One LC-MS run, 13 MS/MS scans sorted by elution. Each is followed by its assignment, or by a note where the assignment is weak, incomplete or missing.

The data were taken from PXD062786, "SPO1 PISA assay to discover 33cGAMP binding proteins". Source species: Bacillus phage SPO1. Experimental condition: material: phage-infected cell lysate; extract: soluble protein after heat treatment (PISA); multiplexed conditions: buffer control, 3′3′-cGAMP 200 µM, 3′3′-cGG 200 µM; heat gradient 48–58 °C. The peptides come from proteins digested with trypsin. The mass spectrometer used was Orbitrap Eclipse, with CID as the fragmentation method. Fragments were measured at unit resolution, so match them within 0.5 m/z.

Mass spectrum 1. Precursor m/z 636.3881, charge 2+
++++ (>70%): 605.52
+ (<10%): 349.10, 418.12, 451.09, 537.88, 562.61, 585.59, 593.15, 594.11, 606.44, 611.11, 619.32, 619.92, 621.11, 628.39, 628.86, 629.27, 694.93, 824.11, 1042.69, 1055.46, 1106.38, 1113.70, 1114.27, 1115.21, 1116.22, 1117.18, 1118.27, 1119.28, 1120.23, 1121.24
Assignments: none
Ranking: none found

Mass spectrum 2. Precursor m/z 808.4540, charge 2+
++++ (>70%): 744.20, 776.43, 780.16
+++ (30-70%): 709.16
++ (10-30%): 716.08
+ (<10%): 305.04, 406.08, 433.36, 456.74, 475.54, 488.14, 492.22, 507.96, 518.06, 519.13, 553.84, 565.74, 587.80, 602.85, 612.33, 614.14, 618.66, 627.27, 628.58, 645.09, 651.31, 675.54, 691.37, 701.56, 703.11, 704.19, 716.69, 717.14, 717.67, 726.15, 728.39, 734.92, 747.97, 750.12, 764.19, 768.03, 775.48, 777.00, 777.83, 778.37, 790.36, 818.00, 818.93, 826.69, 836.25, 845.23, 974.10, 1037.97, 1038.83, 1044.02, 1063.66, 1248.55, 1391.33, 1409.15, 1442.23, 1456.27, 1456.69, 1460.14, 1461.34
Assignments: none
Ranking: unidentified

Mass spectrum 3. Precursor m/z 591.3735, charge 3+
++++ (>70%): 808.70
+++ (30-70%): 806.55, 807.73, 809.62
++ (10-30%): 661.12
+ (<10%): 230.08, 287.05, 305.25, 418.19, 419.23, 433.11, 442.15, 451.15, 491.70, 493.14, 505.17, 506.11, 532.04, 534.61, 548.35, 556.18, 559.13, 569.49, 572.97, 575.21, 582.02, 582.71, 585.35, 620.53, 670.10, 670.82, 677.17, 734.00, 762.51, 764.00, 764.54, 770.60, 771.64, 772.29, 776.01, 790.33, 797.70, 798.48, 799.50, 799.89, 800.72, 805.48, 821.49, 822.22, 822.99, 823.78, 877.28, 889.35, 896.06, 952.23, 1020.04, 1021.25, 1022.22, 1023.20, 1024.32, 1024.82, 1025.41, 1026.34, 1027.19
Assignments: 451.15 (y1); 556.18 (y4++); 670.10 (y6++); 433.11 (b1); 790.33 (b4); 889.35 (b5); 772.29 (b4-H2O); 661.12 (b3 or b6++)
Ranking: {"[+304.2071]-QVEEVK[+304.2071]K[+304.2071]": "strong, 85%"}

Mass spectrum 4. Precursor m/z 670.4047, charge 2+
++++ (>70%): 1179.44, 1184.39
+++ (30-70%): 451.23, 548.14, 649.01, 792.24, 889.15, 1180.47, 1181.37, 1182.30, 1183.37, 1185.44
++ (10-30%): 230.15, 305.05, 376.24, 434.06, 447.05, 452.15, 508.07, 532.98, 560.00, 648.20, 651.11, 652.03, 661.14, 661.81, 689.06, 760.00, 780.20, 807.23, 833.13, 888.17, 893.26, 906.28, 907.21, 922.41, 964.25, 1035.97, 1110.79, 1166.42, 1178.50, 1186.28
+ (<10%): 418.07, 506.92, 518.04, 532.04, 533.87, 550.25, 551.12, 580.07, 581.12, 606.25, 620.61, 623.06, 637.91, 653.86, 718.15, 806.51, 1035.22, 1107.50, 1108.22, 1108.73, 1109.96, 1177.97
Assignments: 451.23 (y1); 580.07 (y2); 651.11 (y3); 780.20 (y4); 893.26 (y5); 964.25 (y6); 376.24 (b1); 447.05 (b2); 560.00 (b3); 689.06 (b4); 889.15 (b6); 434.06 (y1-NH3); 532.04 (a3); 661.14 (precursor-H2O++); 452.15 (y1 isotope)
Ranking: {"[+304.2071]-AAIEAEK[+304.2071]": "moderate, 80%"}

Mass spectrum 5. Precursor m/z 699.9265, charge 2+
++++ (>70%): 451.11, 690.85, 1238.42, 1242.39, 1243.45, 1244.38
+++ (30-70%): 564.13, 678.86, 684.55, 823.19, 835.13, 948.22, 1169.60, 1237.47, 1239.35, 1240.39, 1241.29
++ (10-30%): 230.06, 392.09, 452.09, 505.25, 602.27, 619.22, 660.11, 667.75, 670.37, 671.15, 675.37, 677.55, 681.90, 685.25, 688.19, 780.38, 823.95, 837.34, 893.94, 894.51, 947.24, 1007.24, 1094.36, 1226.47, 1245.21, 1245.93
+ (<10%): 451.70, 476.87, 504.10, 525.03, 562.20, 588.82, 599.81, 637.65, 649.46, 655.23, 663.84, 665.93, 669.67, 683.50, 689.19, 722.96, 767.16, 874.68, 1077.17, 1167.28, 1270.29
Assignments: 451.11 (y1); 564.13 (y2); 780.38 (y4); 837.34 (y5); 894.51 (y6); 1007.24 (y7); 504.10 (y7++); 392.09 (b1); 505.25 (b2); 562.20 (b3); 619.22 (b4); 835.13 (b6); 948.22 (b7); 688.19 (b5-H2O); 690.85 (precursor-H2O++)
Ranking: {"[+304.2071]-SLGGSELK[+304.2071]": "moderate, 80%"}

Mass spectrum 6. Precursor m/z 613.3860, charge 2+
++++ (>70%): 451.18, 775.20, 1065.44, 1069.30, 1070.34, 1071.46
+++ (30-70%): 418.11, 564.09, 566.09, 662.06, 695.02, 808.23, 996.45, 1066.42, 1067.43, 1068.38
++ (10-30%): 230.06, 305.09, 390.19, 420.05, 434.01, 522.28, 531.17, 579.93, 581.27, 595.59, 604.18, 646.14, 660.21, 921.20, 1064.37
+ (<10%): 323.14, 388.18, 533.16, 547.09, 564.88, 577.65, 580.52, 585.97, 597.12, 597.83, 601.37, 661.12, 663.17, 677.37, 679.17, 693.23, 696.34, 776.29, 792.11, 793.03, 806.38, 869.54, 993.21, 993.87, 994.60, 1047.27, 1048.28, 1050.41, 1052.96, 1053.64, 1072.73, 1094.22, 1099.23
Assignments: none
Ranking: unidentified

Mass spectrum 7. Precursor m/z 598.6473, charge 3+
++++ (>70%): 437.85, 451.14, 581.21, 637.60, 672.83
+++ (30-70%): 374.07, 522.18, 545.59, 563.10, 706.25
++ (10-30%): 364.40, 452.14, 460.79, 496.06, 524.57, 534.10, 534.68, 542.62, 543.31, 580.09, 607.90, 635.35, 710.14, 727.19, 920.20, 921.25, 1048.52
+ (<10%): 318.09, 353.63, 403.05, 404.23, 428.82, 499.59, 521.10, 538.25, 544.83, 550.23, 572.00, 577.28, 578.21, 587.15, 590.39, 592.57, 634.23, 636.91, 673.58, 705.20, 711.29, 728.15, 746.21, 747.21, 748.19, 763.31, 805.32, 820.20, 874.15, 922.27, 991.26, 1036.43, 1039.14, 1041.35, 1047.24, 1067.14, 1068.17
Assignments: 451.14 (y1); 580.09 (y2); 727.19 (y3); 437.85 (y4++); 542.62 (y6++); 581.21 (b2); 710.14 (b3); 920.20 (b5); 460.79 (b5++); 607.90 (b7++); 563.10 (b2-H2O or y2-NH3); 592.57 (precursor-H2O+++); 921.25 (b5 isotope)
Ranking: {"[+304.2071]-M[+15.9949]EEPIFM[+15.9949]EK[+304.2071]": "strong, 90%"}

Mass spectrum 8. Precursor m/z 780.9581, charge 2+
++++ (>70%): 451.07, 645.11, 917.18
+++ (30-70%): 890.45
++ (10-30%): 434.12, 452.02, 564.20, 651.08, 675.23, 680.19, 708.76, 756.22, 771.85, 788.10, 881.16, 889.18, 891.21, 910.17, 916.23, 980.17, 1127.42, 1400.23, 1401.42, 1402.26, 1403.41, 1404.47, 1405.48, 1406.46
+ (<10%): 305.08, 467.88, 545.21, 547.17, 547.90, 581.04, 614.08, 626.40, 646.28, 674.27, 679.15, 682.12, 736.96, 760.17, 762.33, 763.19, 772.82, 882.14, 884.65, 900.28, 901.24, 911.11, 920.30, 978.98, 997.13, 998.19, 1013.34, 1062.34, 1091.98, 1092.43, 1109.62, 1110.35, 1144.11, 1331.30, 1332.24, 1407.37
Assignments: 451.07 (y1); 564.20 (y2); 651.08 (y3); 881.16 (y5); 980.17 (y6); 1127.42 (y7); 581.04 (b2); 680.19 (b3); 910.17 (b5); 997.13 (b6); 547.17 (y2-NH3); 762.33 (y4-H2O); 1092.43 (b7-H2O); 434.12 (b1 or y1-NH3); 771.85 (precursor-H2O++); 452.02 (y1 isotope); 882.14 (y5 isotope); 911.11 (b5 isotope); 998.19 (b6 isotope)
Ranking: {"[+304.2071]-EFVTESIK[+304.2071]": "moderate, 70%"}

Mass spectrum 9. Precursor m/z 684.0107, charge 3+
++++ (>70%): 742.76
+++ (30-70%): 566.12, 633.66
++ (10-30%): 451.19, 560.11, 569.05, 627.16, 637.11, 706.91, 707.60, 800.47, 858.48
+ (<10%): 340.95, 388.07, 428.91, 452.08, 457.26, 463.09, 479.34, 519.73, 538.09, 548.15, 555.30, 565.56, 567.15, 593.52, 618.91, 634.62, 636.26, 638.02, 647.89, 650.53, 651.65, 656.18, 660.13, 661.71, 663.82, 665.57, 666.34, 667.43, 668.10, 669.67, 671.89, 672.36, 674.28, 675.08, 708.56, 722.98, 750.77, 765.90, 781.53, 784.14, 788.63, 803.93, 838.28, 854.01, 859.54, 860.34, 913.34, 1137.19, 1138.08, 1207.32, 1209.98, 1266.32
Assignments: 451.19 (y1); 566.12 (y2); 637.11 (y3); 784.14 (y4); 913.34 (y5); 519.73 (b6++); 1137.19 (b7); 569.05 (b7++); 1266.32 (b8); 633.66 (b8++); 706.91 (b9++); 742.76 (b10++); 800.47 (b11++); 548.15 (y2-H2O); 560.11 (b7-H2O++); 463.09 (a1); 452.08 (y1 isotope); 567.15 (y2 isotope); 638.02 (y3 isotope)
Ranking: {"[+304.2071]-WDSEESVEFADK[+304.2071]": "strong, 90%"}

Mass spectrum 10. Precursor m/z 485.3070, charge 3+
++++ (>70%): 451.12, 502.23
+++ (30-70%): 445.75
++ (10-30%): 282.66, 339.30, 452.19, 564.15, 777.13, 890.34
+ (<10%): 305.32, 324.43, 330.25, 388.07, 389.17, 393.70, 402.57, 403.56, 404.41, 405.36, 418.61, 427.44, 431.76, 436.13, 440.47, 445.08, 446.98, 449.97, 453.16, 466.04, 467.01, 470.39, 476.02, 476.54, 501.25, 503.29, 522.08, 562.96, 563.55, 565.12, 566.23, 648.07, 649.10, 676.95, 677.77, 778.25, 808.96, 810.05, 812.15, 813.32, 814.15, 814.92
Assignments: 451.12 (y1); 564.15 (y2); 282.66 (y2++); 339.30 (y3++); 777.13 (b4); 389.17 (b4++); 890.34 (b5); 445.75 (b5++); 502.23 (b6++); 452.19 (y1 isotope); 565.12 (y2 isotope); 778.25 (b4 isotope)
Ranking: {"[+304.2071]-ETLEILK[+304.2071]": "very weak, 25%", "[+304.2071]-ETLEIIK[+304.2071]": "very weak, 15%"}
These differ only by I and L, which have the same mass.

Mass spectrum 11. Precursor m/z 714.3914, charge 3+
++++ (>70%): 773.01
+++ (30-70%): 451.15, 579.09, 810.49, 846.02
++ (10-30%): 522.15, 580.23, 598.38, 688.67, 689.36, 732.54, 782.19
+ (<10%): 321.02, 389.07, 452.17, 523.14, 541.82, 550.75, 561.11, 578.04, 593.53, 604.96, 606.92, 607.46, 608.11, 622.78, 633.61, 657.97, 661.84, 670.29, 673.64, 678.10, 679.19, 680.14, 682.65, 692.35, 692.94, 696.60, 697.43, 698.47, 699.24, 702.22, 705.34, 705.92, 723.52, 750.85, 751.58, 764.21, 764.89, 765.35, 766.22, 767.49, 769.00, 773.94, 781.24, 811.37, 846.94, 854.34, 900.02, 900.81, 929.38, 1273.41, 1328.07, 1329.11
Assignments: 451.15 (y1); 522.15 (y2); 579.09 (y3); 678.10 (y4); 607.46 (b8++); 688.67 (b9++); 732.54 (b10++); 782.19 (b11++); 810.49 (b12++); 846.02 (b13++); 561.11 (y3-H2O); 541.82 (b7-H2O++); 598.38 (b8-H2O++); 773.01 (b11-H2O++); 452.17 (y1 isotope); 523.14 (y2 isotope); 580.23 (y3 isotope)
Ranking: {"[+304.2071]-SDVETYTLYSVGAK[+304.2071]": "strong, 85%"}

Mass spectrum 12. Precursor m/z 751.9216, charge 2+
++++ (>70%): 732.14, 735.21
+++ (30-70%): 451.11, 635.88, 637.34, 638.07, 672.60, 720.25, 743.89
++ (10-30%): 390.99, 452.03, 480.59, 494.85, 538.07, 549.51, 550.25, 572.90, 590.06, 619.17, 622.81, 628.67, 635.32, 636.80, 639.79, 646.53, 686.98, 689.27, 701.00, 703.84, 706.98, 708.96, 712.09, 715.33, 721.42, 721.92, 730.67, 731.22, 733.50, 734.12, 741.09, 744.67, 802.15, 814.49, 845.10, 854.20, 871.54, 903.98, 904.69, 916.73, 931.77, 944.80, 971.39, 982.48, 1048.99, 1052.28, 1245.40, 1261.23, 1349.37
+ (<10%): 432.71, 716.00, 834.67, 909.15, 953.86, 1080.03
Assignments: none
Ranking: unassigned

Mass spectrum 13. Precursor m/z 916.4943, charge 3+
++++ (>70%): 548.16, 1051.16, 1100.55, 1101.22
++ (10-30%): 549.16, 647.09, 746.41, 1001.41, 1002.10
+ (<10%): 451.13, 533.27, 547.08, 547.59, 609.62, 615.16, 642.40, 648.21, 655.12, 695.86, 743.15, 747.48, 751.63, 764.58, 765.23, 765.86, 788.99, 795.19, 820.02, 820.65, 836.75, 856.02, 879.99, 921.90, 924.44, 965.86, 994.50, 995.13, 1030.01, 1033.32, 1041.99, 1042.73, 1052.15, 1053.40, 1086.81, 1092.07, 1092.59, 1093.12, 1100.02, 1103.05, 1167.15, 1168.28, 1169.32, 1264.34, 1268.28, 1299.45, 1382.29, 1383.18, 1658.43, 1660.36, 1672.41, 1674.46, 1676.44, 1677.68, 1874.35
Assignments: 451.13 (y1); 548.16 (y2); 647.09 (y3); 746.41 (y4); 609.62 (y8++); 533.27 (b2); 765.23 (b10++); 1001.41 (b14++); 1051.16 (b15++); 1100.55 (b16++); 1041.99 (b15-H2O++); 549.16 (y2 isotope); 648.21 (y3 isotope); 747.48 (y4 isotope)
Ranking: {"[+304.2071]-DIYEQTITNFETNQVVPK[+304.2071]": "very strong, 99%"}